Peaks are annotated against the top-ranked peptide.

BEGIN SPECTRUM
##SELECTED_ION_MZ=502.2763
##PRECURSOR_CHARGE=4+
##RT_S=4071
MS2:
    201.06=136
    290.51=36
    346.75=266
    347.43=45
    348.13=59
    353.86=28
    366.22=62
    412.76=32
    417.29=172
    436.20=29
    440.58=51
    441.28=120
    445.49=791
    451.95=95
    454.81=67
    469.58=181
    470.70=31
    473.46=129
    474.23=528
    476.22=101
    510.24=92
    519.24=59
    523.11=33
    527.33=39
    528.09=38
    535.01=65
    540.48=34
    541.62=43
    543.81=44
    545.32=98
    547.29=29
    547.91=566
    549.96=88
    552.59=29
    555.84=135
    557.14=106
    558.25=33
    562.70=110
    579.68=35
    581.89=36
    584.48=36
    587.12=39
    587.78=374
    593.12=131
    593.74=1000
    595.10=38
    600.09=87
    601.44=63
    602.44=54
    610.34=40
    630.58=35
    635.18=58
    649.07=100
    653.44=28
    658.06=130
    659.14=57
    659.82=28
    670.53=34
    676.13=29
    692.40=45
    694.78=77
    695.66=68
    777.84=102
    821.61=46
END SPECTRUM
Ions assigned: y3 (417.29); y4 (545.32); y5 (692.40); y5^2 (346.75); y10^2 (601.44); y13^2 (777.84); y14^3 (547.91); b3 (366.22); b8^2 (451.95); b10^2 (549.96); b12^2 (658.06); y4-H2O (527.33); b3-H2O (348.13); b12-H2O^2 (649.07); a2 (201.06); b11^2 or y15^3 (593.74)
Interpretation: DIHSPRVPPVSEFKERI, 99%
Modified residues: none
Formula: C90H144N26O26
Monoisotopic mass: 2005.0745 Da
Error: +0.8 ppm
Bond coverage: 8 of 16
Source protein: Probable 5-methyltetrahydropteroyltriglutamate--homocysteine methyltransferase (met26, Q9UT19)
Species: Schizosaccharomyces pombe
Precursor neutral mass: 2005.076 Da
Order not fixed by the main ion series: D1-H3, P5-V7, P9-V10, S11-E12, E15-I17

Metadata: Origin (species): Schizosaccharomyces pombe OY26. Experimental condition: strain: oy26; material: whole cell lysate; extract: in-gel digest with AspN. Protease used: Asp-N. The measurements used LTQ Orbitrap Elite as the mass spectrometer and CID for fragmentation. Fragments were measured at unit resolution, so match them within 0.5 m/z.